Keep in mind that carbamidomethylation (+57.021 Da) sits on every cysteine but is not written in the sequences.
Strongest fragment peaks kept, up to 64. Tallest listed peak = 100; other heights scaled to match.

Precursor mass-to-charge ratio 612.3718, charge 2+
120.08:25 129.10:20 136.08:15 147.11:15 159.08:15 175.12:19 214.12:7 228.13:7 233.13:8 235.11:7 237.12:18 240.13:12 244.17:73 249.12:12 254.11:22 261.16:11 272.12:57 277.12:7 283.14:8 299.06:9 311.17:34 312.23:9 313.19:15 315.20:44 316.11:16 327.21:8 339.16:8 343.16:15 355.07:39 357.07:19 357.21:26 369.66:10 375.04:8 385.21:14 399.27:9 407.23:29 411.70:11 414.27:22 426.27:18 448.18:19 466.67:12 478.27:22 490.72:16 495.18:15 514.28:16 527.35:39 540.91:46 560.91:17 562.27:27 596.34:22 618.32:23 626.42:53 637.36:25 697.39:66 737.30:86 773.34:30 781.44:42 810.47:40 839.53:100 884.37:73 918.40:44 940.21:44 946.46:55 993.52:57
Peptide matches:
1. K[Formyl]DINVVLVAPK (confidence 55%)
2. [Formyl]-KDINVVLVAPK (confidence 25%)
3. something unlisted (confidence 20%)
Too few site-determining ions to place the modification firmly.
Ion assignments for the first candidate:
* 129.10 = a1
* 147.11 = y1
* 244.17 = y2
* 254.11 = b2-H2O
* 272.12 = b2
* 312.23 = int. VVL
* 313.19 = int. NVV
* 315.20 = y3
* 343.16 = int. DIN
* 357.21 = a3
* 385.21 = b3
* 414.27 = y4
* 426.27 = int. INVV
* 527.35 = y5
* 626.42 = y6
* 697.39 = b6
* 810.47 = b7
* 839.53 = y8

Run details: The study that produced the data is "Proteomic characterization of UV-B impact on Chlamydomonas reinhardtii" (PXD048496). Taxonomy: Chlamydomonas reinhardtii. Sample conditions: material: cells, membrane-enriched pellet; treatment: UV-B; time: 16 h; medium: High Salt Medium. Cleavage enzyme: trypsin. The measurements were made on Q Exactive HF.